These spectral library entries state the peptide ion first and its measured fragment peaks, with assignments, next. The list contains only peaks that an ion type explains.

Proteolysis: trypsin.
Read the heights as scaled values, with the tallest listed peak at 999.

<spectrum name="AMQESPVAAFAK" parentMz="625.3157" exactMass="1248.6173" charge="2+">
<peaks>
<peak mz="101.07" intensity="353" assignment="immonium Q"/>
<peak mz="120.08" intensity="321" assignment="immonium F"/>
<peak mz="129.10" intensity="164" assignment="y1-H2O"/>
<peak mz="147.11" intensity="291" assignment="y1"/>
<peak mz="171.11" intensity="95" assignment="int. VA"/>
<peak mz="175.09" intensity="830" assignment="a2"/>
<peak mz="197.13" intensity="89" assignment="int. PV"/>
<peak mz="203.08" intensity="161" assignment="b2"/>
<peak mz="218.15" intensity="151" assignment="y2"/>
<peak mz="258.11" intensity="127" assignment="int. QE"/>
<peak mz="331.14" intensity="112" assignment="b3"/>
<peak mz="365.22" intensity="400" assignment="y3"/>
<peak mz="436.25" intensity="320" assignment="y4"/>
<peak mz="507.29" intensity="187" assignment="y5"/>
<peak mz="515.27" intensity="588" assignment="y10-H2O++"/>
<peak mz="703.41" intensity="999" assignment="y7"/>
<peak mz="790.44" intensity="839" assignment="y8"/>
<peak mz="919.49" intensity="585" assignment="y9"/>
<peak mz="1047.54" intensity="142" assignment="y10"/>
</peaks>
</spectrum>
Conf.: 0.99

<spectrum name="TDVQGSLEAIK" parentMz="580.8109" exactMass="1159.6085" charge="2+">
<peaks>
<peak mz="101.07" intensity="77" assignment="immonium Q"/>
<peak mz="129.10" intensity="584" assignment="y1-H2O"/>
<peak mz="130.09" intensity="161" assignment="y1-NH3"/>
<peak mz="147.11" intensity="319" assignment="y1"/>
<peak mz="189.09" intensity="286" assignment="a2"/>
<peak mz="217.08" intensity="905" assignment="b2"/>
<peak mz="228.13" intensity="166" assignment="int. VQ"/>
<peak mz="260.20" intensity="140" assignment="y2"/>
<peak mz="314.17" intensity="75" assignment="int. LEA"/>
<peak mz="316.15" intensity="156" assignment="b3"/>
<peak mz="331.23" intensity="207" assignment="y3"/>
<peak mz="414.23" intensity="114" assignment="y8-H2O++"/>
<peak mz="460.28" intensity="122" assignment="y4"/>
<peak mz="660.39" intensity="107" assignment="y6"/>
<peak mz="717.41" intensity="999" assignment="y7"/>
<peak mz="827.46" intensity="99" assignment="y8-H2O"/>
<peak mz="828.45" intensity="461" assignment="y8-NH3"/>
<peak mz="845.47" intensity="337" assignment="y8"/>
<peak mz="944.54" intensity="185" assignment="y9"/>
</peaks>
</spectrum>
Conf.: 0.99

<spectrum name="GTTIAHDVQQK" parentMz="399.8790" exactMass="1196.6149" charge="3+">
<peaks>
<peak mz="101.07" intensity="172" assignment="immonium Q"/>
<peak mz="110.07" intensity="361" assignment="immonium H"/>
<peak mz="129.10" intensity="399" assignment="y1-H2O"/>
<peak mz="130.09" intensity="231" assignment="y1-NH3"/>
<peak mz="131.08" intensity="497" assignment="a2"/>
<peak mz="141.07" intensity="138" assignment="b2-H2O"/>
<peak mz="147.11" intensity="202" assignment="y1"/>
<peak mz="159.08" intensity="292" assignment="b2"/>
<peak mz="181.11" intensity="107" assignment="int. AH-CO"/>
<peak mz="187.14" intensity="999" assignment="int. TI-CO"/>
<peak mz="209.10" intensity="251" assignment="int. AH"/>
<peak mz="215.14" intensity="245" assignment="int. TI"/>
<peak mz="242.11" intensity="91" assignment="b3-H2O"/>
<peak mz="253.09" intensity="114" assignment="int. HD"/>
<peak mz="257.16" intensity="107" assignment="y2-H2O"/>
<peak mz="258.14" intensity="199" assignment="y2-NH3"/>
<peak mz="275.17" intensity="128" assignment="y2"/>
<peak mz="324.13" intensity="178" assignment="int. AHD"/>
<peak mz="377.70" intensity="579" assignment="y6++"/>
<peak mz="385.22" intensity="137" assignment="y3-H2O"/>
<peak mz="386.20" intensity="160" assignment="y3-NH3"/>
<peak mz="403.23" intensity="101" assignment="y3"/>
<peak mz="413.21" intensity="575" assignment="y7++"/>
<peak mz="469.76" intensity="171" assignment="y8++"/>
<peak mz="480.22" intensity="88" assignment="int. HDVQ"/>
<peak mz="502.30" intensity="200" assignment="y4"/>
<peak mz="520.28" intensity="183" assignment="y9++"/>
<peak mz="617.33" intensity="539" assignment="y5"/>
<peak mz="754.38" intensity="277" assignment="y6"/>
<peak mz="825.42" intensity="441" assignment="y7"/>
</peaks>
</spectrum>
Conf.: 0.99

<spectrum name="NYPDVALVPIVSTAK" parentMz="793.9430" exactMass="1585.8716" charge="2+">
<peaks>
<peak mz="129.10" intensity="39" assignment="y1-H2O"/>
<peak mz="136.08" intensity="202" assignment="immonium Y"/>
<peak mz="147.11" intensity="35" assignment="y1"/>
<peak mz="185.09" intensity="60" assignment="int. PD-CO"/>
<peak mz="211.14" intensity="32" assignment="int. PI"/>
<peak mz="213.09" intensity="409" assignment="int. PD"/>
<peak mz="250.12" intensity="565" assignment="a2"/>
<peak mz="278.11" intensity="80" assignment="b2"/>
<peak mz="284.20" intensity="42" assignment="int. VAL"/>
<peak mz="310.21" intensity="56" assignment="int. LVP"/>
<peak mz="312.15" intensity="349" assignment="int. PDV"/>
<peak mz="319.20" intensity="38" assignment="y3"/>
<peak mz="375.17" intensity="39" assignment="b3"/>
<peak mz="383.19" intensity="229" assignment="int. PDVA"/>
<peak mz="399.22" intensity="29" assignment="int. DVAL"/>
<peak mz="406.23" intensity="100" assignment="y4"/>
<peak mz="496.28" intensity="222" assignment="int. PDVAL"/>
<peak mz="505.30" intensity="82" assignment="y5"/>
<peak mz="569.33" intensity="32" assignment="int. PIVSTA"/>
<peak mz="595.34" intensity="146" assignment="int. PDVALV"/>
<peak mz="697.42" intensity="30" assignment="y7-H2O"/>
<peak mz="715.43" intensity="999" assignment="y7"/>
<peak mz="814.50" intensity="390" assignment="y8"/>
<peak mz="927.58" intensity="294" assignment="y9"/>
<peak mz="998.62" intensity="373" assignment="y10"/>
<peak mz="1097.69" intensity="123" assignment="y11"/>
<peak mz="1212.72" intensity="113" assignment="y12"/>
<peak mz="1309.77" intensity="253" assignment="y13"/>
</peaks>
</spectrum>
Conf.: 0.99

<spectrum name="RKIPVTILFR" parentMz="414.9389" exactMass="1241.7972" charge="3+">
<peaks>
<peak mz="120.08" intensity="300" assignment="immonium F"/>
<peak mz="175.12" intensity="405" assignment="y1"/>
<peak mz="248.17" intensity="362" assignment="b4++"/>
<peak mz="297.71" intensity="133" assignment="b5++"/>
<peak mz="305.16" intensity="128" assignment="y2-NH3"/>
<peak mz="322.19" intensity="236" assignment="y2"/>
<peak mz="370.29" intensity="255" assignment="a3"/>
<peak mz="398.29" intensity="323" assignment="b3"/>
<peak mz="435.27" intensity="662" assignment="y3"/>
<peak mz="548.35" intensity="402" assignment="y4"/>
<peak mz="649.40" intensity="999" assignment="y5"/>
</peaks>
</spectrum>
Conf.: 0.99

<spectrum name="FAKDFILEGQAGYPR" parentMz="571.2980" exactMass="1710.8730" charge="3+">
<peaks>
<peak mz="102.06" intensity="160" assignment="immonium E"/>
<peak mz="120.08" intensity="644" assignment="immonium F"/>
<peak mz="136.08" intensity="707" assignment="immonium Y"/>
<peak mz="175.12" intensity="300" assignment="y1"/>
<peak mz="186.09" intensity="245" assignment="int. GQ"/>
<peak mz="191.12" intensity="148" assignment="a2"/>
<peak mz="215.14" intensity="169" assignment="int. LE-CO"/>
<peak mz="243.13" intensity="138" assignment="int. LE"/>
<peak mz="255.14" intensity="408" assignment="y2-NH3"/>
<peak mz="272.17" intensity="397" assignment="y2"/>
<peak mz="346.18" intensity="268" assignment="y6++"/>
<peak mz="376.19" intensity="147" assignment="int. DFI"/>
<peak mz="492.26" intensity="999" assignment="y4"/>
<peak mz="563.29" intensity="994" assignment="y5"/>
<peak mz="609.30" intensity="239" assignment="b5"/>
<peak mz="691.35" intensity="179" assignment="y6"/>
<peak mz="722.38" intensity="626" assignment="b6"/>
<peak mz="731.35" intensity="138" assignment="y7-NH3"/>
<peak mz="748.37" intensity="805" assignment="y7"/>
<peak mz="835.47" intensity="206" assignment="b7"/>
<peak mz="877.41" intensity="433" assignment="y8"/>
</peaks>
</spectrum>
Conf.: 0.99